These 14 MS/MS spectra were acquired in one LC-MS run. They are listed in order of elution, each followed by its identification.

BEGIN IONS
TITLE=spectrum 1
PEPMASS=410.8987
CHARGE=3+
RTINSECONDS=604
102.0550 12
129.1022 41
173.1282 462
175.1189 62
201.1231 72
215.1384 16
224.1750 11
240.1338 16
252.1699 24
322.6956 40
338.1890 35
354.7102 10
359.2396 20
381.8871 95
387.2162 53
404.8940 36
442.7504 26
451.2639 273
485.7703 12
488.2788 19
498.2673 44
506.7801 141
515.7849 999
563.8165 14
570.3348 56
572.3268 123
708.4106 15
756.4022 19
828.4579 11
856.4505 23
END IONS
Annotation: 175.1189 y1 +R; 359.2396 y3 +AL; 488.2788 y4 +E; 322.6956 y5^2 +R; 387.2162 y6^2 +E; 451.2639 y7^2 +K; 515.7849 y8^2 +E; 572.3268 y9^2 +L; 381.8871 y9^3; 201.1231 b2 +SL; 756.4022 y6-NH3; 442.7504 y7-NH3^2; 506.7801 y8-H2O^2; 563.8165 y9-NH3^2; 173.1282 a2; 404.8940 precursor-H2O^3; 102.0550 E immonium
First choice: SLEKEREALR (99%)
Precursor error: +1.2 ppm; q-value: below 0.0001; From protein: Uncharacterized protein (Amuc_1473, B2UL22); Protein positions: 222-231

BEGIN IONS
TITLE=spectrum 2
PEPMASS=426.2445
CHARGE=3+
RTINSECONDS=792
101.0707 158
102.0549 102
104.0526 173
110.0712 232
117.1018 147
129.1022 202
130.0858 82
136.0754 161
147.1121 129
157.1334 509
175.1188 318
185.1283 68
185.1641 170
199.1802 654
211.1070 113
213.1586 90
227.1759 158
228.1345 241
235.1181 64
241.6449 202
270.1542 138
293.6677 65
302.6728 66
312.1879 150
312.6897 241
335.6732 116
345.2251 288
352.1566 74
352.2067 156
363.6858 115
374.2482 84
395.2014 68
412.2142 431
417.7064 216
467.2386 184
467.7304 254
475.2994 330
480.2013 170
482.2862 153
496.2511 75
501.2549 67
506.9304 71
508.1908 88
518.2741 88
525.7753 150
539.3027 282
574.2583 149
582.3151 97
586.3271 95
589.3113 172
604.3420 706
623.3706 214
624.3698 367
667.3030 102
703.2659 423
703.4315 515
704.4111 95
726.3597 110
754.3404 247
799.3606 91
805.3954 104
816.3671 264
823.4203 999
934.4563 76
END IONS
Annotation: 147.1121 y1 +K; 518.2741 y4 +HSF; 589.3113 y5 +A; 726.3597 y6 +H; 363.6858 y6^2; 823.4203 y7 +P; 412.2142 y7^2; 525.7753 y9^2 +VQ; 582.3151 y10^2 +L; 227.1759 b2 +LL; 129.1022 y1-H2O; 130.0858 y1-NH3; 501.2549 y4-NH3; 805.3954 y7-H2O; 934.4563 y8-NH3; 467.2386 y8-H2O^2; 467.7304 y8-NH3^2; 199.1802 a2; 101.0707 Q immonium; 110.0712 H immonium
First choice: LLVQPHAHSFK (99%)
Precursor error: +2.3 ppm; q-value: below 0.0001; From protein: 2-succinyl-5-enolpyruvyl-6-hydroxy-3-cyclohexene-1-carboxylate synthase (menD, B2UPN5); Protein positions: 469-479

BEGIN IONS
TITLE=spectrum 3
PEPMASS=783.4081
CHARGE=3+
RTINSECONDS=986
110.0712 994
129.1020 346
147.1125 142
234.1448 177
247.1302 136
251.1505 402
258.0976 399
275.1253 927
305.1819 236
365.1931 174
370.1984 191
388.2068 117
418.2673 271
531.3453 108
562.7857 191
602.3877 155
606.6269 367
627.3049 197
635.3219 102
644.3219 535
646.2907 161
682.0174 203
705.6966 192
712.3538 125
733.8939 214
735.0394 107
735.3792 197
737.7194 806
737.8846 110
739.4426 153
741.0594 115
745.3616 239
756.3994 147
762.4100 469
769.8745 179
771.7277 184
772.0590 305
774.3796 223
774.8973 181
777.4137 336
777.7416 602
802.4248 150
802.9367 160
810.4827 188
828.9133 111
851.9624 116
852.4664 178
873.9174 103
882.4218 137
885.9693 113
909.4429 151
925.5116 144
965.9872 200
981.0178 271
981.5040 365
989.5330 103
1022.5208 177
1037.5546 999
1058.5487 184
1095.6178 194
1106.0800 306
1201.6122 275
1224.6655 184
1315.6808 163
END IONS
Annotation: 147.1125 y1 +K; 234.1448 y2 +S; 305.1819 y3 +A; 418.2673 y4 +L; 531.3453 y5 +L; 602.3877 y6 +A; 739.4426 y7 +H; 810.4827 y8 +A; 925.5116 y9 +D; 1095.6178 y11 +GL; 1224.6655 y12 +E; 733.8939 y15^2 +GGK; 802.4248 y16^2 +H; 851.9624 y17^2 +V; 981.0178 y19^2 +EE; 1037.5546 y20^2 +L; 1106.0800 y21^2 +H; 737.7194 y21^3; 275.1253 b2 +HH; 388.2068 b3 +L; 646.2907 b5 +EE; 745.3616 b6 +V; 882.4218 b7 +H; 562.7857 b10^2 +GGK; 627.3049 b11^2 +E; 712.3538 b13^2 +GL; 769.8745 b14^2 +D; 873.9174 b16^2 +AH; 909.4429 b17^2 +A; 965.9872 b18^2 +L; 1022.5208 b19^2 +L; 129.1020 y1-H2O; 370.1984 b3-H2O; 247.1302 a2; 777.4137 precursor-H2O^3; 777.7416 precursor-NH3^3; 251.1505 HL internal; 110.0712 H immonium; 852.4664 y17^2 isotope
First choice: HHLEEVHGGKEGLDAHALLASK (99%)
Precursor error: -0.3 ppm; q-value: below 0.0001; From protein: Fucosyltransferase C-terminal domain-containing protein (Amuc_0760, B2UQ61); Protein positions: 104-125

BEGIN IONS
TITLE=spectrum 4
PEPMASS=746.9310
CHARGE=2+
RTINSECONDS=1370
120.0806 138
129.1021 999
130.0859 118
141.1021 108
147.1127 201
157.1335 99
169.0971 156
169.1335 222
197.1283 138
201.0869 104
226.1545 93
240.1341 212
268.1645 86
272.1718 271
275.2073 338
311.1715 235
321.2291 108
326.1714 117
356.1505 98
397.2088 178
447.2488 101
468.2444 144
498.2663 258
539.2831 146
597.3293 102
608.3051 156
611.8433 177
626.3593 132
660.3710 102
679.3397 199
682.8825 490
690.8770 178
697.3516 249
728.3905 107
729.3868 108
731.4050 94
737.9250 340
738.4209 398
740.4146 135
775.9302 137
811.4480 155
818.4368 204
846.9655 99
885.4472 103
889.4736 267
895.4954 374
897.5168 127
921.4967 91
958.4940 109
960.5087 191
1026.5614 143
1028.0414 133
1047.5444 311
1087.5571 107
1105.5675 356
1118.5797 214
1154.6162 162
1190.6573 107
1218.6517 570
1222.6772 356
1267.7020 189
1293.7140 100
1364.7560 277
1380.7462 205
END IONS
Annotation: 147.1127 y1 +K; 275.2073 y2 +K; 897.5168 y7; 1026.5614 y8 +E; 1154.6162 y9 +Q; 1267.7020 y10 +L; 1364.7560 y11 +P; 682.8825 y11^2; 226.1545 b2 +KP; 958.4940 b8; 1105.5675 b9 +F; 1218.6517 b10 +I; 129.1021 y1-H2O; 130.0859 y1-NH3; 321.2291 b3-H2O; 1087.5571 b9-H2O; 1190.6573 a10; 737.9250 precursor-H2O^2; 738.4209 precursor-NH3^2; 468.2444 PLQE internal; 120.0806 F immonium
First choice: KPLQEQFSFIKK (99%)
Precursor error: +1.7 ppm; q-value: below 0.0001; From protein: Uncharacterized protein (Amuc_0229, B2UMC3); Protein positions: 51-62
Another precursor seems to contribute: GASSAASAASAAVDTVR (2+), giving 660.3710 y6; 731.4050 y7; 818.4368 y8; 889.4736 y9; 960.5087 y10; 1047.5444 y11; 1118.5797 y12

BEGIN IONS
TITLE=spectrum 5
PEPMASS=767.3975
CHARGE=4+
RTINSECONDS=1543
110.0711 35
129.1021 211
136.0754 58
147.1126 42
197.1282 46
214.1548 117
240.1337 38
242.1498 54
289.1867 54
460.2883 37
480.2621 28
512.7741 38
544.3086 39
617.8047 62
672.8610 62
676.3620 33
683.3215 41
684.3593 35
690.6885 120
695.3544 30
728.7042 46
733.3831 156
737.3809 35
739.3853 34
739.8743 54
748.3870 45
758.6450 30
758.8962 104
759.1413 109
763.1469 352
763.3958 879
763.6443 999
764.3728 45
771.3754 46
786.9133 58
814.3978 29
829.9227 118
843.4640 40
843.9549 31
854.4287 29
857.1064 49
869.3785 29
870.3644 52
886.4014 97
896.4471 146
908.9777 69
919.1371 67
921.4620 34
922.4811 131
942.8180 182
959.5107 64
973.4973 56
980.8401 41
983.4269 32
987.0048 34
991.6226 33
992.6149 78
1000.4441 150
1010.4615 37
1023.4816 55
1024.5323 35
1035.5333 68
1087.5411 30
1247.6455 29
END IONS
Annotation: 147.1126 y1 +K; 289.1867 y3 +AA; 959.5107 y9; 480.2621 y9^2; 544.3086 y10^2 +K; 672.8610 y13^2 +AGE; 737.3809 y14^2 +E; 786.9133 y15^2 +V; 843.4640 y16^2 +L; 617.8047 b11^2; 129.1021 y1-H2O; 1087.5411 b10-H2O; 197.1282 a2; 110.0711 H immonium
First choice: [Gln->pyro-Glu]-QLASVKEQTHEM[Oxidation]LVEAGEKGQEKIDAAK (90%)
Precursor error: +8.8 ppm; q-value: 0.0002; From protein: ATP synthase subunit b (atpF, B2UNX8); Protein positions: 70-97
Another precursor seems to contribute: GNQRVTDDNPEGKYQTLEKYGTDLTAR (4+), giving 460.2883 y4; 676.3620 y6; 733.3831 y7; 771.3754 b7; 886.4014 b8; 896.4471 y8; 1000.4441 b9

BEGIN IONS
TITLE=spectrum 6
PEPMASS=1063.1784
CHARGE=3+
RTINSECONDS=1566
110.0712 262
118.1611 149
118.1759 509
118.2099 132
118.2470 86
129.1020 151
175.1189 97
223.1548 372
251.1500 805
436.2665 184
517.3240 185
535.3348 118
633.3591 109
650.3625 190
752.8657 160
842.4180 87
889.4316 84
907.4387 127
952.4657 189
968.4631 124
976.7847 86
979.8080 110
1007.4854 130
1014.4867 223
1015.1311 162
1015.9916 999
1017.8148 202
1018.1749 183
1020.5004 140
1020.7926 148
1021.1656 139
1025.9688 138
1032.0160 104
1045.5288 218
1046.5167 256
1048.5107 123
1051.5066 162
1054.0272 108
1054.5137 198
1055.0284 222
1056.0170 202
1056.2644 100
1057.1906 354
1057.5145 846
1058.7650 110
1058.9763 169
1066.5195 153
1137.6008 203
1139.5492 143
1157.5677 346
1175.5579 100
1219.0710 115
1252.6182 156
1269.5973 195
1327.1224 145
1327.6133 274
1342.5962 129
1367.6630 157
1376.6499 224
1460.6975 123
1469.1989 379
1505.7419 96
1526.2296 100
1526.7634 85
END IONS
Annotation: 633.3591 y5; 1137.6008 y9; 1252.6182 y10 +D; 1367.6630 y11 +D; 752.8657 y12^2 +H; 1015.9916 y17^2; 1066.5195 y18^2 +T; 1175.5579 y20^2 +SM; 1219.0710 y21^2 +S; 1269.5973 y22^2 +T; 1327.1224 y23^2 +D; 1376.6499 y24^2 +V; 1469.1989 y26^2 +GK; 979.8080 y26^3; 251.1500 b2 +HL; 436.2665 b4 +GK; 535.3348 b5 +V; 650.3625 b6 +D; 1157.5677 b11; 842.4180 b16^2; 968.4631 b18^2 +HD; 1025.9688 b19^2 +D; 129.1020 y1-H2O; 1007.4854 y17-NH3^2; 1460.6975 y26-NH3^2; 517.3240 b5-H2O; 1139.5492 b11-H2O; 223.1548 a2; 1057.1906 precursor-H2O^3; 1057.5145 precursor-NH3^3; 110.0712 H immonium; 1327.6133 y23^2 isotope
First choice: HLGKVDTSSMTPPANFHDDYANRPEFLK (90%)
Precursor error: -1.9 ppm; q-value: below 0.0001; From protein: Sulfatase (Amuc_1074, B2UR15); Protein positions: 215-242

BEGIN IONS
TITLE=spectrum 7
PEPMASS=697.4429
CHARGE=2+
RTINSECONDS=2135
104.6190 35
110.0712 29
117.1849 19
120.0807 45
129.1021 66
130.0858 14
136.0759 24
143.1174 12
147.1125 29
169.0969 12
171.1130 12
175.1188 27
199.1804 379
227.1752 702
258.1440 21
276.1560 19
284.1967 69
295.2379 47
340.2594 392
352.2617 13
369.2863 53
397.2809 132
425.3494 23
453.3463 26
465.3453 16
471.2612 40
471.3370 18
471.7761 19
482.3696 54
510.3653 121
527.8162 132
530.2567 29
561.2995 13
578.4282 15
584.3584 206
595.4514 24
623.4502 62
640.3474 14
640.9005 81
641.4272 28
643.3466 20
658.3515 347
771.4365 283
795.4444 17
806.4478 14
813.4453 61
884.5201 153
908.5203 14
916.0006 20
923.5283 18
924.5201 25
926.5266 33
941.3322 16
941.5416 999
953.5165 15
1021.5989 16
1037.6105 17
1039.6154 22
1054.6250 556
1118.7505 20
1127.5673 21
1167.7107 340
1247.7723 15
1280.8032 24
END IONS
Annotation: 147.1125 y1 +K; 276.1560 y2 +E; 561.2995 y4 +RE; 658.3515 y5 +P; 771.4365 y6 +L; 884.5201 y7 +I; 941.5416 y8 +G; 1054.6250 y9 +L; 527.8162 y9^2; 1167.7107 y10 +L; 584.3584 y10^2; 1280.8032 y11 +L; 640.9005 y11^2; 227.1752 b2 +IL; 340.2594 b3 +L; 453.3463 b4 +L; 510.3653 b5 +G; 623.4502 b6 +I; 1247.7723 b11; 129.1021 y1-H2O; 130.0858 y1-NH3; 258.1440 y2-H2O; 640.3474 y5-H2O; 923.5283 y8-H2O; 924.5201 y8-NH3; 199.1804 a2; 425.3494 a4; 482.3696 a5; 595.4514 a6; 143.1174 LG-CO internal; 171.1130 LG internal; 284.1967 LLG internal; 397.2809 LLLG internal
First choice: ILLLGILPREEK (99%)
Precursor error: +0.6 ppm; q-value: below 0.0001; From protein: Lipolytic protein G-D-S-L family (Amuc_1544, B2ULH8); Protein positions: 169-180

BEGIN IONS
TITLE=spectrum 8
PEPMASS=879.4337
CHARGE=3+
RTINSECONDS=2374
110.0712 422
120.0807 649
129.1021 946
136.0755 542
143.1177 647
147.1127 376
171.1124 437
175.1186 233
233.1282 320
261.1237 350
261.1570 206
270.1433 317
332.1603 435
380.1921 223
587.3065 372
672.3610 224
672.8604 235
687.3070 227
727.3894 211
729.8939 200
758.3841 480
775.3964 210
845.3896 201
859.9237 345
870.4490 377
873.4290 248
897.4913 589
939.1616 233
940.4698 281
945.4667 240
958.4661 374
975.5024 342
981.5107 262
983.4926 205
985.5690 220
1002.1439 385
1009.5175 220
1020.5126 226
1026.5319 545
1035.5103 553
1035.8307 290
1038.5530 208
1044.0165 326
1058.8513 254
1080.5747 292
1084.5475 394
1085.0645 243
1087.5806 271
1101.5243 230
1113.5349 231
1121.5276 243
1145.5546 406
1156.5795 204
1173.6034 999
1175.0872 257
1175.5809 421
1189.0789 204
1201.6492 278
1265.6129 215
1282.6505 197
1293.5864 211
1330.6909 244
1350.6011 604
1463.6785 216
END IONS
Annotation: 147.1127 y1 +K; 261.1570 y2 +N; 727.3894 y5 +RFY; 897.4913 y7 +GI; 1026.5319 y8 +E; 1173.6034 y9 +F; 587.3065 y9^2; 672.3610 y11^2 +GI; 758.3841 y13^2 +GD; 975.5024 y17^2; 1044.0165 y18^2 +H; 1101.5243 y19^2 +D; 1175.0872 y20^2 +F; 687.3070 b6; 845.3896 b8 +GT; 958.4661 b9 +L; 1121.5276 b10 +Y; 1293.5864 b12 +GD; 1350.6011 b13 +G; 1463.6785 b14 +I; 129.1021 y1-H2O; 1009.5175 y8-NH3; 1156.5795 y9-NH3; 1035.5103 y18-NH3^2; 270.1433 b3-H2O; 940.4698 b9-H2O; 873.4290 precursor-H2O^3; 143.1177 GI-CO internal; 171.1124 GI internal; 110.0712 H immonium; 120.0807 F immonium; 136.0755 Y immonium; 672.8604 y11^2 isotope; 1175.5809 y20^2 isotope
First choice: TSVFDHGTLYGDGIFEGIRFYNK (99%)
Precursor error: +3.2 ppm; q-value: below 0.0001; From protein: Branched-chain-amino-acid aminotransferase (ilvE, B2UQ25); Protein positions: 17-39

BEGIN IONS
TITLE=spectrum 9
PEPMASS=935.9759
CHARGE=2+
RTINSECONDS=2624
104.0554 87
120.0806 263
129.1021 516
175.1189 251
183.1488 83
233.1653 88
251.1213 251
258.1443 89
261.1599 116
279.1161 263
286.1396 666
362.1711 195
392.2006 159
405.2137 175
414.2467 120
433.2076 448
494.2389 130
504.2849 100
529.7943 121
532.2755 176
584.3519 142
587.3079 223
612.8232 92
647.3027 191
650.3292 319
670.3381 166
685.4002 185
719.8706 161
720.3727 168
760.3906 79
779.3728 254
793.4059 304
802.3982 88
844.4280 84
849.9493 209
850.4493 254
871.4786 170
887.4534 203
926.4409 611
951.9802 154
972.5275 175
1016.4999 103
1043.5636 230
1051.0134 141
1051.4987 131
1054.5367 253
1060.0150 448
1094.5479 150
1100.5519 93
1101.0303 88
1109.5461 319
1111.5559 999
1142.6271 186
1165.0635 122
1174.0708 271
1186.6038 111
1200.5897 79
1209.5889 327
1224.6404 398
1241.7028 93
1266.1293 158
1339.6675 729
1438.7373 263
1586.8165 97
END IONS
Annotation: 175.1189 y1 +R; 494.2389 y4 +MTS; 650.3292 y6 +GV; 779.3728 y7 +E; 926.4409 y8 +F; 1054.5367 y9 +K; 1111.5559 y10 +G; 1224.6404 y11 +L; 612.8232 y11^2; 1339.6675 y12 +D; 670.3381 y12^2; 1438.7373 y13 +V; 719.8706 y13^2; 793.4059 y14^2 +F; 849.9493 y15^2 +I; 286.1396 b3 +GDI; 433.2076 b4 +F; 532.2755 b5 +V; 647.3027 b6 +D; 760.3906 b7 +L; 258.1443 a3; 405.2137 a4; 504.2849 a5; 233.1653 IF-CO internal; 261.1599 IF internal; 362.1711 FVD internal; 120.0806 F immonium; 720.3727 y13^2 isotope; 850.4493 y15^2 isotope
First choice: GDIFVDLGKFEGVMTSR (99%)
Precursor error: +4.1 ppm; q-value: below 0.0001; From protein: Transcription termination/antitermination protein NusA (nusA, B2UQQ4); Protein positions: 153-169

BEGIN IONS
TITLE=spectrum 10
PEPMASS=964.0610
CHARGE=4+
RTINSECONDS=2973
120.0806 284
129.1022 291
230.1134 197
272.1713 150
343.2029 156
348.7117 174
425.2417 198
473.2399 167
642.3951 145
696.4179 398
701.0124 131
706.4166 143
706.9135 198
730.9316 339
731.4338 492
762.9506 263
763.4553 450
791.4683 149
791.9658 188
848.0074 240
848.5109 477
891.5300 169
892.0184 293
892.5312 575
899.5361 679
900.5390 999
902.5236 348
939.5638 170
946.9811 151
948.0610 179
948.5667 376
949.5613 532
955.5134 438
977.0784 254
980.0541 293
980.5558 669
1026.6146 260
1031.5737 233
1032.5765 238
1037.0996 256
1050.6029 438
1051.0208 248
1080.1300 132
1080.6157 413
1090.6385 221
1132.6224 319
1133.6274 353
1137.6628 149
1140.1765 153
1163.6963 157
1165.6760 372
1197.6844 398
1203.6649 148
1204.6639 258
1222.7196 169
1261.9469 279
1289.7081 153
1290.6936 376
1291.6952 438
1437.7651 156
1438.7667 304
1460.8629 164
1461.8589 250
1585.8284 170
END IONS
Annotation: 272.1713 y2 +PR; 696.4179 y6; 348.7117 y6^2; 892.5312 y8 +PV; 949.5613 y9 +G; 1050.6029 y10 +T; 1163.6963 y11 +L; 1460.8629 y14 +PSL; 730.9316 y14^2; 980.0541 y19^2; 1080.1300 y21^2 +SL; 1137.6628 y32^3; 343.2029 b6^2; 706.4166 b12^2; 762.9506 b13^2 +L; 791.4683 b14^2 +G; 848.0074 b15^2 +L; 891.5300 b16^2 +S; 948.0610 b17^2 +L; 1032.5765 y10-H2O; 939.5638 b17-NH3^2; 706.9135 b12^2 isotope; 731.4338 y14^2 isotope; 763.4553 b13^2 isotope; 791.9658 b14^2 isotope; 848.5109 b15^2 isotope; 948.5667 b17^2 isotope; 980.5558 y19^2 isotope; 1461.8589 y14 isotope
First choice: KSLNEIKDKLLELGLSLGVQVDPSLLTGPVPQAKPR (90%)
Precursor error: +1.6 ppm; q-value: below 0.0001; From protein: DNA-directed RNA polymerase subunit alpha (rpoA, B2UL53); Protein positions: 315-350

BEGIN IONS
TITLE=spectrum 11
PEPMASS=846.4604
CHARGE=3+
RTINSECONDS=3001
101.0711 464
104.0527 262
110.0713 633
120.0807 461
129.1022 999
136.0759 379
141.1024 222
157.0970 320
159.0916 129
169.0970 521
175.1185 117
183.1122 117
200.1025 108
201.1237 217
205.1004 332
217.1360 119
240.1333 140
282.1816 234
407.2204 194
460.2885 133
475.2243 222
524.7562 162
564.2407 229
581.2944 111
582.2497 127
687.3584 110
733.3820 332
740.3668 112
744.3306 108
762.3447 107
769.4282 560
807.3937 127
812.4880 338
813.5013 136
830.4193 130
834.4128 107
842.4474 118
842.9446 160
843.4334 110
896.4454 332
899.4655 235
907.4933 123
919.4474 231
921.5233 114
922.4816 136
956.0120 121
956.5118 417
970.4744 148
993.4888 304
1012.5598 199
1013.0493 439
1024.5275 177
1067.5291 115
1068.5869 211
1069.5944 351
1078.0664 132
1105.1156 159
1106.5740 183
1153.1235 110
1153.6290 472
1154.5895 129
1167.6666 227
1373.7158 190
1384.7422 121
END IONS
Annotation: 812.4880 y7; 842.4474 y14^2; 956.0120 y16^2 +NL; 1012.5598 y17^2 +L; 1153.1235 y20^2 +PAI; 1154.5895 b10; 129.1022 y1-H2O; 205.1004 a2; 101.0711 Q immonium; 104.0527 M immonium; 159.0916 W immonium; 842.9446 y14^2 isotope
First choice: TMPAILNLNWGAWEKPLVDQIK (90%)
Precursor error: +3.2 ppm; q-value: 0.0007; From protein: Verru_Chthon cassette protein A (Amuc_0172, B2ULX2); Protein positions: 708-729

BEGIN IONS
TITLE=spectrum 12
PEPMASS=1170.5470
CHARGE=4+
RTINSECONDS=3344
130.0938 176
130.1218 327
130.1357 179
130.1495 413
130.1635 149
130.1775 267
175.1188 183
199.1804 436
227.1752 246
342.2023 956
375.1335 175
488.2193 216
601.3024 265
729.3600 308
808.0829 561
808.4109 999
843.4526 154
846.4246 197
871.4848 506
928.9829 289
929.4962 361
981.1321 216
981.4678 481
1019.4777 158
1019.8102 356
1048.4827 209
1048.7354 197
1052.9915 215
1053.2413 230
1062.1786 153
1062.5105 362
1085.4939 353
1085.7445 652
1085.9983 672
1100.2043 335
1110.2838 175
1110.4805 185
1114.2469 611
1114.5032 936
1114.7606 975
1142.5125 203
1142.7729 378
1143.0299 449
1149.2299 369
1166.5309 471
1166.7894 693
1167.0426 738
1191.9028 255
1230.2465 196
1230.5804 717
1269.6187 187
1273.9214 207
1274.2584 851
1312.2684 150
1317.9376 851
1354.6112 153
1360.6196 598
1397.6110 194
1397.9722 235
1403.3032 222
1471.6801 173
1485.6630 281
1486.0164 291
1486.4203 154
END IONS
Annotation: 175.1188 y1 +R; 843.4526 y8; 871.4848 y16^2; 808.0829 y21^3; 846.4246 y22^3 +D; 981.1321 y26^3; 1019.4777 y27^3 +D; 1062.1786 y28^3 +K; 1191.9028 y31^3 +EFL; 1230.2465 y32^3 +D; 1273.9214 y33^3 +M; 227.1752 b2 +IL; 342.2023 b3 +D; 601.3024 b5 +MQ; 729.3600 b6 +Q; 1354.6112 b35^3; 199.1804 a2; 375.1335 DMQ internal; 488.2193 LDMQ internal; 808.4109 y21^3 isotope; 981.4678 y26^3 isotope; 1019.8102 y27^3 isotope; 1062.5105 y28^3 isotope; 1230.5804 y32^3 isotope; 1274.2584 y33^3 isotope
First choice: ILDMQQMMDEFLKDSAMDDYRMDDIIGRMNLTPGAAQMLR (90%)
Precursor error: +2.1 ppm; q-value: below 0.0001; From protein: PDZ/DHR/GLGF domain protein (Amuc_1844, B2UN50); Protein positions: 192-231

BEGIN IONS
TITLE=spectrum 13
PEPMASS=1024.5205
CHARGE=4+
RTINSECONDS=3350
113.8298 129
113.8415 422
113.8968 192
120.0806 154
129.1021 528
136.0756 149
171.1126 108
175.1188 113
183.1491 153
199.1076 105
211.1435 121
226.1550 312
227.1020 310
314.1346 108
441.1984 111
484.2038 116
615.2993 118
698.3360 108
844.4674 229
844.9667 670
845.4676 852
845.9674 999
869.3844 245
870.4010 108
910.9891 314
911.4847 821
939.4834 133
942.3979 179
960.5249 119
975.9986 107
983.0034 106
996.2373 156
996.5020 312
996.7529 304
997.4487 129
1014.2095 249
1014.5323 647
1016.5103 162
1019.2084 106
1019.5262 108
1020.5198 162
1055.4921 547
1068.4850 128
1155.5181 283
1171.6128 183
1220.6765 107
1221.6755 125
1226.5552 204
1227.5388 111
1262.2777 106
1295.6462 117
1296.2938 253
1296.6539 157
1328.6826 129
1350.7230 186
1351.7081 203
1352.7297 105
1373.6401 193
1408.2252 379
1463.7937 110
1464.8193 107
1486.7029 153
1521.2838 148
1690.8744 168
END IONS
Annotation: 175.1188 y1 +R; 869.3844 y7; 997.4487 y8 +Q; 1068.4850 y9 +A; 1155.5181 y10 +S; 1226.5552 y11 +A; 1373.6401 y12 +F; 1486.7029 y13 +L; 1408.2252 y25^2; 1014.2095 y27^3 +PK; 1295.6462 y35^3; 211.1435 b2 +IP; 615.2993 b6; 1055.4921 b10; 1296.6539 b24-NH3^2; 1352.7297 b25-H2O^2; 183.1491 a2; 314.1346 PTD internal; 441.1984 PVED internal; 120.0806 F immonium; 136.0756 Y immonium
First choice: IPTDSTPVEDPKPTEGSVILQLYKLFASAQGYEDMVR (90%)
Precursor error: -0.7 ppm; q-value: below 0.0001; From protein: Tryptophan--tRNA ligase (trpS, B2ULC6); Protein positions: 215-251

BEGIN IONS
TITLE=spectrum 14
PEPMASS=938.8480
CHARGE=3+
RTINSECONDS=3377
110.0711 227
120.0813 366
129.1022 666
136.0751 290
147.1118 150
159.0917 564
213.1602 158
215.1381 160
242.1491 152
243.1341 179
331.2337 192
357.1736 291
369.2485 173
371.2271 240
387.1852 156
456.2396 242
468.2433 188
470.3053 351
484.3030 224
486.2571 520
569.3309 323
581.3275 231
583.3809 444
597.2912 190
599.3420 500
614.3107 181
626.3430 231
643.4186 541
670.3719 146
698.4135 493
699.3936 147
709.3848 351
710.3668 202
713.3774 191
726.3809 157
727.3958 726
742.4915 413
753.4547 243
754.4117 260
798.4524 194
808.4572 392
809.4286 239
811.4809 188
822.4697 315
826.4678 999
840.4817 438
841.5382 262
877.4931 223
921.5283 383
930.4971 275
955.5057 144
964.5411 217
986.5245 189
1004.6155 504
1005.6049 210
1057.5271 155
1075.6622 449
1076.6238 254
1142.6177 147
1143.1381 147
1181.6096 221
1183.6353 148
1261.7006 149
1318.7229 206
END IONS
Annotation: 147.1118 y1 +K; 331.2337 y3 +AI; 643.4186 y7; 742.4915 y8 +V; 841.5382 y9 +V; 1004.6155 y10 +Y; 1075.6622 y11 +A; 243.1341 b2 +EI; 456.2396 b4 +VN; 626.3430 b6 +GI; 754.4117 b7 +Q; 964.5411 b9 +PI; 129.1022 y1-H2O; 1142.6177 y22-H2O^2; 1143.1381 y22-NH3^2; 215.1381 a2; 369.2485 AIAI internal; 120.0813 F immonium; 136.0751 Y immonium; 159.0917 W immonium
First choice: EIVNGIQPIAFENAGWAYVVGAAIAIK (90%)
Precursor error: +3.8 ppm; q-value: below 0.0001; From protein: GGGtGRT protein (Amuc_1903, B2UNK1); Protein positions: 42-68

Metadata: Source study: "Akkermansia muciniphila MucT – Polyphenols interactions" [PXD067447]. The origin of the sample is Akkermansia muciniphila ATCC BAA-835. Conditions of this sample: strain: MucT (ATCC BAA-835); material: cells; medium: basal medium; treatment: vehicle control; time: 21 h. The protease here was trypsin. Note that the data were acquired on Orbitrap Exploris 480 with HCD fragmentation.